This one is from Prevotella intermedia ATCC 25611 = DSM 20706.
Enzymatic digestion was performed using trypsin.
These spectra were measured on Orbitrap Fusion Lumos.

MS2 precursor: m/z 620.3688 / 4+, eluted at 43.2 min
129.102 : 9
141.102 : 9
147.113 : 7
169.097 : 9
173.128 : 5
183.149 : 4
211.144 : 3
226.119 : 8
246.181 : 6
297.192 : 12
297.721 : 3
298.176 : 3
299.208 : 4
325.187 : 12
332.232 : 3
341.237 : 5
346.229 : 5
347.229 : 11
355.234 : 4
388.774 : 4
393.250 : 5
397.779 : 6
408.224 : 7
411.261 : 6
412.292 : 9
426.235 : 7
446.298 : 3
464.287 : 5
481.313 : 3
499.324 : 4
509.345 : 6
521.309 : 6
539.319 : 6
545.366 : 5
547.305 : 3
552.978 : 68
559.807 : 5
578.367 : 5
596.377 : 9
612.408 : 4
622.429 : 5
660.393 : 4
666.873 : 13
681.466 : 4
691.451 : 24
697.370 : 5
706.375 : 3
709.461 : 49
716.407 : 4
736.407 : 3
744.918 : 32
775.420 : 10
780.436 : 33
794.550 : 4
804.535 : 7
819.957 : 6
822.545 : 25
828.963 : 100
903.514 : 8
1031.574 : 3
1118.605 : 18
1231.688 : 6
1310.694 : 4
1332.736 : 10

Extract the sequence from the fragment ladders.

At charge 4+, a precursor m/z of 620.3688 gives a neutral mass of 2477.446 Da.

With water plus a proton (19.018) as the starting point, the y ladder from the C-terminus reads:
y1 147.113: +128.095 = K
y2 246.181: +99.068 = V
y3 347.229: +101.048 = T
y4 446.298: +99.069 = V
y5 545.366: +99.068 = V
y6 660.393: +115.027 = D
y7 775.420: +115.027 = D
y8 903.514: +128.094 = K
y9 1031.574: +128.060 = Q
y10 1118.605: +87.031 = S
y11 1231.688: +113.083 = L/I
y12 1332.736: +101.048 = T
From: last y ion; to: whole peptide (MH+); difference: 1145.72 = a gap, left open

The b series goes from the N-terminus, and its starting value is a proton (1.007):
b 299.208: +298.201 = a gap, left open
b 412.292: +113.084 = L/I
b 509.345: +97.053 = P
b 622.429: +113.084 = L/I
b 709.461: +87.032 = S
b 822.545: +113.084 = L/I

The complement of y 1332.736 lies 324.18 from b 822.545: a gap, left open

That gives [298.201 Da]LPLSL[324.18 Da]TLSQKDDVVTVK; these steps do not settle the rest. L stands for leucine or isoleucine, which have the same mass.

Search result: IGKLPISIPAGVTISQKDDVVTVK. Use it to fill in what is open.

- IGK: calculated 298.200, observed 298.201
- PAGV: calculated 324.180, observed 324.18
Calculated mass 2477.447 Da; observed 2477.446 Da.

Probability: 99%
Assigned peaks:
m/z 129.102: y1-H2O
m/z 141.102: b3-H2O^2+
m/z 147.113: y1
m/z 169.097: internal-PA
m/z 183.149: internal-LP-CO
m/z 211.144: internal-LP
m/z 226.119: internal-PAG
m/z 246.181: y2
m/z 298.176: internal-PIS
m/z 299.208: b3
m/z 325.187: internal-PAGV
m/z 346.229: b7-H2O^2+
m/z 347.229: y3
m/z 355.234: b7^2+
m/z 411.261: internal-LPIS
m/z 412.292: b4
m/z 426.235: internal-PAGVT
m/z 446.298: y4
m/z 509.345: b5
m/z 539.319: internal-PAGVTI
m/z 545.366: y5
m/z 552.978: y16^3+
m/z 559.807: y10^2+
m/z 622.429: b6
m/z 660.393: y6
m/z 666.873: y12^2+
m/z 681.466: a7
m/z 691.451: b7-H2O
m/z 709.461: b7
m/z 716.407: y13^2+
m/z 736.407: y14-NH3^2+
m/z 744.918: y14^2+
m/z 775.420: y7
m/z 780.436: y15^2+
m/z 794.550: a8
m/z 804.535: b8-H2O
m/z 819.957: y16-H2O^2+
m/z 822.545: b8
m/z 828.963: y16^2+
m/z 903.514: y8
m/z 1031.574: y9
m/z 1118.605: y10
m/z 1231.688: y11
m/z 1332.736: y12